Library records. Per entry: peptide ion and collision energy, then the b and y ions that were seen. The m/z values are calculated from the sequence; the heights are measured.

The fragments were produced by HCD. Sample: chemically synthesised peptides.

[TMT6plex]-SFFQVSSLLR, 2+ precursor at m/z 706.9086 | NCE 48
```
> 175.12 999 y1
> 288.20 120 y2
> 317.20 509 b1
> 401.29 60 y3
> 464.27 579 b2
> 488.32 50 y4
> 575.35 70 y5
> 611.34 420 b3
> 674.42 40 y6
> 739.40 450 b4
> 802.48 30 y7
> 838.47 90 b5
> 925.50 60 b6
> 949.55 30 y8
> 1012.53 20 b7
> 1096.61 20 y9
```

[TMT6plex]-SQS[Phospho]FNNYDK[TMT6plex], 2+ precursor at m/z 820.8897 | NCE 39
```
> 317.20 340 b1
> 376.28 999 y1
> 445.26 260 b2
> 491.30 200 y2
> 654.37 130 y3
> 768.41 130 y4
> 873.37 20 b5
> 882.45 80 y5
> 1029.52 70 y6
```

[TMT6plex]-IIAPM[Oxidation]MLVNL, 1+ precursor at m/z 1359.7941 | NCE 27
```
> 343.25 190 b1
> 456.34 360 b2
> 527.38 999 b3
> 589.34 20 y5
> 624.43 40 b4
> 771.46 100 b5
> 833.43 500 y7
> 902.50 230 b6
> 904.46 130 y8
> 1015.59 440 b7
> 1017.55 50 y9
> 1114.66 529 b8
> 1228.70 290 b9
```

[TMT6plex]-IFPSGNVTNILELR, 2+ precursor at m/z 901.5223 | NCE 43
```
> 175.12 400 y1
> 288.20 519 y2
> 343.25 999 b1
> 417.25 60 y3
> 490.32 400 b2
> 530.33 70 y4
> 587.38 10 b3
> 643.41 50 y5
> 674.41 50 b4
> 731.43 50 b5
> 757.46 60 y6
> 845.47 230 b6
> 858.50 70 y7
> 944.54 50 b7
> 957.57 30 y8
> 1045.59 30 b8
> 1071.62 20 y9
> 1128.64 50 y10
> 1159.63 80 b9
> 1215.67 70 y11
> 1272.71 20 b10
> 1312.72 250 y12
> 1459.79 110 y13
```

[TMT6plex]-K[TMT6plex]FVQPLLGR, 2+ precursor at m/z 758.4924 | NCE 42
```
> 175.12 829 y1
> 232.14 100 y2
> 345.22 100 y3
> 481.32 999 b4(2+)
> 529.84 150 b5(2+)
> 555.36 280 y5
> 586.38 210 b6(2+)
> 587.43 410 b1
> 683.42 70 y6
> 734.50 180 b2
> 782.49 90 y7
> 833.56 220 b3
> 929.56 160 y8
> 961.62 250 b4
```

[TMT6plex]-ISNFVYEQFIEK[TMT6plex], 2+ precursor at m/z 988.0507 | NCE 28
```
> 343.25 999 b1
> 376.28 989 y1
> 430.29 290 b2
> 505.32 689 y2
> 544.33 430 b3
> 618.40 360 y3
> 691.40 589 b4
> 765.47 420 y4
> 790.47 929 b5
> 893.53 450 y5
> 953.53 440 b6
> 1022.57 480 y6
> 1082.57 390 b7
> 1185.64 609 y7
> 1210.63 210 b8
> 1284.70 230 y8
> 1357.70 150 b9
> 1431.77 120 y9
> 1470.78 200 b10
> 1545.82 80 y10
> 1599.83 130 b11
> 1632.85 240 y11
```

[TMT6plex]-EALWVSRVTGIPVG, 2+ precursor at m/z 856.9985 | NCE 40
```
> 175.11 150 y2
> 272.16 779 y3
> 359.21 999 b1
> 430.25 969 b2
> 536.31 310 b7(2+)
> 543.33 969 b3
> 636.37 90 b9(2+)
> 664.88 589 b10(2+)
> 721.42 210 b11(2+)
> 729.41 829 b4
> 769.95 160 b12(2+)
> 798.48 60 y8
> 828.48 519 b5
> 885.52 200 y9
> 915.51 140 b6
> 984.58 240 y10
> 1071.61 60 b7
> 1170.66 300 y11
> 1283.75 210 y12
> 1328.75 130 b10
> 1354.78 290 y13
> 1441.84 80 b11
```